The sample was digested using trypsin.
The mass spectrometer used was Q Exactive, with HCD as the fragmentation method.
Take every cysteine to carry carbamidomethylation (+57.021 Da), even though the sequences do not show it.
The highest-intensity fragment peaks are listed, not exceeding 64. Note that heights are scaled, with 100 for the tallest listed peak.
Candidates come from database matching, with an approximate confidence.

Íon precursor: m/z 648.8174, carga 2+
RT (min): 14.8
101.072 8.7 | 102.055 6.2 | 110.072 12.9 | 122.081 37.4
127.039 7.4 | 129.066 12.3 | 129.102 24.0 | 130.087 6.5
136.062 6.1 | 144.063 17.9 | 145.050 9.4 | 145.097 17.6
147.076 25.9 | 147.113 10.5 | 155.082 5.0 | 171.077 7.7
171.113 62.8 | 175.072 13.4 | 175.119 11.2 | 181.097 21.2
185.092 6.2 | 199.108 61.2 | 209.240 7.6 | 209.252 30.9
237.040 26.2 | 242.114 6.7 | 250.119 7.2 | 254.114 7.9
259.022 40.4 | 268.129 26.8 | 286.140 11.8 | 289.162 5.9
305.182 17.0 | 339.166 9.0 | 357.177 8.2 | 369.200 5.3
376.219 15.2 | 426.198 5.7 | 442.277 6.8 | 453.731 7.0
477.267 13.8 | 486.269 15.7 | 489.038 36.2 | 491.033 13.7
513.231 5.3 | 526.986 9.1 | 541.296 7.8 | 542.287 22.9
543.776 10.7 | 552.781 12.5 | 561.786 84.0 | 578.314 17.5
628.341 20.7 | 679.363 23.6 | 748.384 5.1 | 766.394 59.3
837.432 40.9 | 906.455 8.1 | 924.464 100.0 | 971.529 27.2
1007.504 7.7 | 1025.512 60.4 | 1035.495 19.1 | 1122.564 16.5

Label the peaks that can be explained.
y1+ +K (147.11), y3+ +GT (305.18), y4+ +A (376.22), y5+ +T (477.27), y6+ +T (578.31), y7+ +T (679.36), y8+ +S (766.39), y9+ +A (837.43), y10+ +S (924.46), y11+ +T (1025.51), y12+ +P (1122.56), y12++ (561.79), b2+ +SS (175.07), y1-H2O+ (129.10), y1-NH3+ (130.09), y8-H2O+ (748.38), y10-H2O+ (906.46), y10-H2O++ (453.73), y11-H2O+ (1007.50), y12-H2O++ (552.78), b3-H2O+ (254.11), b6-H2O+ (513.23), a2+ (147.08), internal-AG-CO (101.07), internal-AG (129.07), internal-PT-CO (171.11), internal-PT-H2O (181.10), internal-SP (185.09), internal-PT (199.11), internal-SPT-H2O (268.13), internal-SPT (286.14), internal-PTSA (357.18)

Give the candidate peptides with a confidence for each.
- SSPTSASTTTAGTK (confidence 0.99)

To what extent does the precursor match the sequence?
The theoretical m/z is 648.8175, which gives an error of -0.2 ppm.